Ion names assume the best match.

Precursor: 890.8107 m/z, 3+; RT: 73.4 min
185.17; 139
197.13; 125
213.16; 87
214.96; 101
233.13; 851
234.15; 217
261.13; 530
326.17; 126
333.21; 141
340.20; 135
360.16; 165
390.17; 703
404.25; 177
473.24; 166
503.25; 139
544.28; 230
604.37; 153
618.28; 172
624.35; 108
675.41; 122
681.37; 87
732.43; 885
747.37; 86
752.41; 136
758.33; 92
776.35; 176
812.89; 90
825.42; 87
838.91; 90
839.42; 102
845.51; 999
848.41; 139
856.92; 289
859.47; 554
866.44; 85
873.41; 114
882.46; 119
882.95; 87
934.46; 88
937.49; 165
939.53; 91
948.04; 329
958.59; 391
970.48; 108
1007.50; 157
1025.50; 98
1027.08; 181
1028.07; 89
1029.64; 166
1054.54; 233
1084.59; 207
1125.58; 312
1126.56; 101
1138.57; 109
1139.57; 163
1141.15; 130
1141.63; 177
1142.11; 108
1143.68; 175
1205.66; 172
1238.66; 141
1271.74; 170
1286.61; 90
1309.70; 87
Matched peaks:
234.15: y2
333.21: y3
404.25: y4
604.37: y6
675.41: y7
732.43: y8
845.51: y9
958.59: y10
1029.64: y11
1143.68: y12
1271.74: y14
948.04: y20 2+
1027.08: y22 2+
1084.59: y23 2+
1141.15: y24 2+
1205.66: y25 2+
261.13: b2
390.17: b3
503.25: b4
618.28: b5
776.35: b7
873.41: b8
1286.61: b12
856.92: b17 2+
939.53: y20-NH3 2+
197.13: b2-CH4SO
326.17: b3-CH4SO
758.33: b7-H2O
812.89: b16-NH3 2+
848.41: b17-NH3 2+
1125.58: b23-NH3 2+
233.13: a2
340.20: internal-PNK
624.35: internal-PNKGNL
Candidates:
- M[Oxidation]IELDGTPNKGNLGANAILGASLAVSK (confidence 99%)
Modified residues: oxidation on M1
Elemental formula: C114H196N32O39S
Calculated mass: 2669.4058 Da
Precursor mass error: +1.7 ppm
Bond coverage: 18 of 26
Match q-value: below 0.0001
Organism: Ectocarpus siliculosus
Precursor neutral mass: 2669.410 Da
Order taken from the database: M1-I2, G6-T7, N9-N12, G14-A15, S22-L23, S26-K27

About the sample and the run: The biological source of the sample is Ectocarpus siliculosus. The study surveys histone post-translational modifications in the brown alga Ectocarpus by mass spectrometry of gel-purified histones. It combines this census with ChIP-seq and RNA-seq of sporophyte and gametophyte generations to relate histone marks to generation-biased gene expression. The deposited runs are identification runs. Sample details: strain: Ec32; material: histones from isolated nuclei; extract: acid-extracted histones, SDS-PAGE gel band, protease digest. The protein sample was treated with trypsin for digestion. Data were collected with HCD fragmentation on Q Exactive HF-X.